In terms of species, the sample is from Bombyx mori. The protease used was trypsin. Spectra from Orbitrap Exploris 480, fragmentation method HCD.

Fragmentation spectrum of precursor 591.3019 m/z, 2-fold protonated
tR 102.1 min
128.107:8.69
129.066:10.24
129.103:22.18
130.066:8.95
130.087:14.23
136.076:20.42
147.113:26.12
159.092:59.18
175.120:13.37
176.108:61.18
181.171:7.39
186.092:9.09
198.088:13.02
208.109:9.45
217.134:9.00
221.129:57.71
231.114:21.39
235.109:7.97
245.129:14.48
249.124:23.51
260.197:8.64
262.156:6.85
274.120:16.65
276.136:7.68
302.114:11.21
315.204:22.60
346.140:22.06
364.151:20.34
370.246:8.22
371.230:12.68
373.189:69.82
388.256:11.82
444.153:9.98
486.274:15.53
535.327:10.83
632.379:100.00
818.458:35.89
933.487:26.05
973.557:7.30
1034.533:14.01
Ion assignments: 632.379 [y5]; 373.189 [internal PFQ]; 159.092 [immonium W]; 221.129 [a2]; 818.458 [y6]; 147.113 [y1]; 933.487 [y7]; 249.124 [b2]; 129.103 [y1-H2O]; 346.140 [b3-H2O]; 231.114 [b2-H2O]; 364.151 [b3]; 274.120 [internal DW-CO]; 486.274 [internal PFQI]; 245.129 [internal PF]; 130.087 [y1-NH3]; 1034.533 [y8]; 371.230 [y3-NH3]; 388.256 [y3]; 302.114 [internal DW]; 535.327 [y4]; 217.134 [internal PF-CO]; 260.197 [y2]; 370.246 [y3-H2O]; 276.136 [internal FQ]
Peptide matches: {"FTDWPFQIK": "secure, 99%"}
Modified residues: none | Monoisotopic mass: 1180.5917 Da | Mass error: -2.1 ppm | Cleavages seen: 8 of 8 | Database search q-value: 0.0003 | Neutral mass: 1180.589 Da | Residues whose order the peaks leave open: none